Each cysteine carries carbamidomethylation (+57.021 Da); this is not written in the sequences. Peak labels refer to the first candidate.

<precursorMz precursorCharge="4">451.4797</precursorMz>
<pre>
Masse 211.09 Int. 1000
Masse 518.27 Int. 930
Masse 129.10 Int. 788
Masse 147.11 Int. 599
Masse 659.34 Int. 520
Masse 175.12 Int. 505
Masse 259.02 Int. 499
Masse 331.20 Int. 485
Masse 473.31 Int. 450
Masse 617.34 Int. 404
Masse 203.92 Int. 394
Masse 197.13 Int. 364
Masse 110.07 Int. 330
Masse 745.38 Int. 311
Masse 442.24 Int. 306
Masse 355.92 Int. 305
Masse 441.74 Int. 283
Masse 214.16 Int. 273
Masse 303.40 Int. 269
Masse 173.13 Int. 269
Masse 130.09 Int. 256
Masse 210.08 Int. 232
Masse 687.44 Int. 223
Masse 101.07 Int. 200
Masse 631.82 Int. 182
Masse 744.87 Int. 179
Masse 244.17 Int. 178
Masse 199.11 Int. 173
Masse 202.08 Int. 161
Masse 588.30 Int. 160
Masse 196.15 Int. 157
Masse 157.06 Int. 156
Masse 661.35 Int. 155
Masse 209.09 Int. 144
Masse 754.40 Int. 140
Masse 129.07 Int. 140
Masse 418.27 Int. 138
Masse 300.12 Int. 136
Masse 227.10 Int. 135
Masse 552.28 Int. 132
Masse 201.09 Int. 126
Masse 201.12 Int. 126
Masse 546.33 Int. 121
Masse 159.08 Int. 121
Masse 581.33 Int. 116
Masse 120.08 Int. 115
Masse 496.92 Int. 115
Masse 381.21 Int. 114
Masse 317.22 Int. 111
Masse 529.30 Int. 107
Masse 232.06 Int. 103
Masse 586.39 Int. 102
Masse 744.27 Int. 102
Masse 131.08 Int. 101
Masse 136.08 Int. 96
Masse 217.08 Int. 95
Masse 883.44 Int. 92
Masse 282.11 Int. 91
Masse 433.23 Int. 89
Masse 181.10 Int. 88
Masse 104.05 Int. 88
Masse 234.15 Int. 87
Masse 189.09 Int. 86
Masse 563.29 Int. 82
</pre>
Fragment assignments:
518.27: y5
175.12: y1
617.34: y6
110.07: H immonium
173.13: a2
101.07: Q immonium
631.82: y11++
744.87: y13++
754.40: y7
201.12: b2
496.92: y13+++
883.44: y8
563.29: y10++
Putative peptide: LSNPEHNKEHVGSAQR, very high, 99%
Modified residues: none | Chemical formula: C74H119N27O26 | Monoisotopic mass: 1801.8820 Da | Precursor error: +4.3 ppm | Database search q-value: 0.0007 | Observed mass: 1801.890 Da

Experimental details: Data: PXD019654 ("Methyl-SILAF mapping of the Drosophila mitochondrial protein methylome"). The sample under study is from Drosophila melanogaster. Proteins were subjected to digestion with trypsin. Fragmentation type: HCD.